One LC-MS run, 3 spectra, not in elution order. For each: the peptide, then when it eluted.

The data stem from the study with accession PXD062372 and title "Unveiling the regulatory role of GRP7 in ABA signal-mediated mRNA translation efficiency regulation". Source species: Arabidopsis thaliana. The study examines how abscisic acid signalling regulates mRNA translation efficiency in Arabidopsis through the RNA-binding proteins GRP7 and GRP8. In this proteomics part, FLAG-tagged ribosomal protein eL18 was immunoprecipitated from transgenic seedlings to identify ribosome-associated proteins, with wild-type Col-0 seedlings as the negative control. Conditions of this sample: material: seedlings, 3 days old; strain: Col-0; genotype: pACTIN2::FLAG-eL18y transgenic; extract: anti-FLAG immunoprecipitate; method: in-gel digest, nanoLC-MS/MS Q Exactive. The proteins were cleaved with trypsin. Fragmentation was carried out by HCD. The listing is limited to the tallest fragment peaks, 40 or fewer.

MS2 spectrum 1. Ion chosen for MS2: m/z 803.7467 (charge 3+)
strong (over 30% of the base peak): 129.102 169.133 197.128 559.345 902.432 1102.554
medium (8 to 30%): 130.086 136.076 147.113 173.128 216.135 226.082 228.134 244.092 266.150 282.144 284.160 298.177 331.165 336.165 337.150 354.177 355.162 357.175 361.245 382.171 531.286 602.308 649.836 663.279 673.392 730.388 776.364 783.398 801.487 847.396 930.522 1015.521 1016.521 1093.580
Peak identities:
m/z 147.113: y1
m/z 361.245: y3
m/z 559.345: y5
m/z 673.392: y6
m/z 801.487: y7
m/z 930.522: y8
m/z 1093.580: y9
m/z 216.135: b2
m/z 331.165: b3
m/z 663.279: b6
m/z 776.364: b7
m/z 847.396: b8
m/z 129.102: y1-H2O
m/z 130.086: y1-NH3
m/z 783.398: b8-CH4SO
m/z 649.836: b12-H2O++
m/z 357.175: internal INE
m/z 136.076: imm(Y)
Rank 1: KSN(deam)GQM(ox)LAINEIYEKNPTTIK
Match probability: 95%
Other candidates: none in contention
RT: 39.4 min

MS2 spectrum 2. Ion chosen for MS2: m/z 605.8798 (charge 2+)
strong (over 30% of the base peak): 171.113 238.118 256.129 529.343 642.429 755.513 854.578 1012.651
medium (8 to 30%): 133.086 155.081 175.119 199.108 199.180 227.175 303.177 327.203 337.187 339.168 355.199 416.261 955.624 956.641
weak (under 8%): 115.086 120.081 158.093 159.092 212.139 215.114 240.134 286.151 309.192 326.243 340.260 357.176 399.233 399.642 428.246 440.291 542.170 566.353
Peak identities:
m/z 175.119: y1
m/z 303.177: y3
m/z 416.261: y4
m/z 529.343: y5
m/z 642.429: y6
m/z 755.513: y7
m/z 854.578: y8
m/z 955.624: y9
m/z 1012.651: y10
m/z 199.108: b2
m/z 256.129: b3
m/z 357.176: b4
m/z 158.093: y1-NH3
m/z 215.114: y2-NH3
m/z 286.151: y3-NH3
m/z 399.233: y4-NH3
m/z 238.118: b3-H2O
m/z 339.168: b4-H2O
m/z 171.113: a2
m/z 155.081: internal PG
m/z 199.180: internal LI-CO
m/z 227.175: internal LI
m/z 326.243: internal VLI
m/z 340.260: internal LII
m/z 355.199: internal PGTV
Rank 1: TPGTVLIILAGR
Match probability: 99%
Other candidates: none in contention
RT: 70.7 min

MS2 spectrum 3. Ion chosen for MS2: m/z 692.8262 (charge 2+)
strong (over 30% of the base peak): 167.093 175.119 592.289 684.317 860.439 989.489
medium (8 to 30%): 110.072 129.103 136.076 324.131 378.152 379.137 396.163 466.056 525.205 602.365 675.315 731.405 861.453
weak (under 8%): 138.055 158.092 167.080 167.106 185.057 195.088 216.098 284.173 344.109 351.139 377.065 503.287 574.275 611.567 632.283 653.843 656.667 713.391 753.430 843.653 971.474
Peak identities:
m/z 175.119: y1
m/z 602.365: y5
m/z 731.405: y6
m/z 860.439: y7
m/z 989.489: y8
m/z 592.289: y9++
m/z 396.163: b3
m/z 525.205: b4
m/z 158.092: y1-NH3
m/z 713.391: y6-H2O
m/z 971.474: y8-H2O
m/z 185.057: b2-NH3
m/z 378.152: b3-H2O
m/z 379.137: b3-NH3
m/z 684.317: precursor-NH3++
m/z 216.098: internal NT
m/z 324.131: internal H(cam)E
m/z 110.072: imm(H)
Rank 1: SNH(cam)EEEVNTLR
Match probability: 90%
Other candidates: none in contention
RT: 11.4 min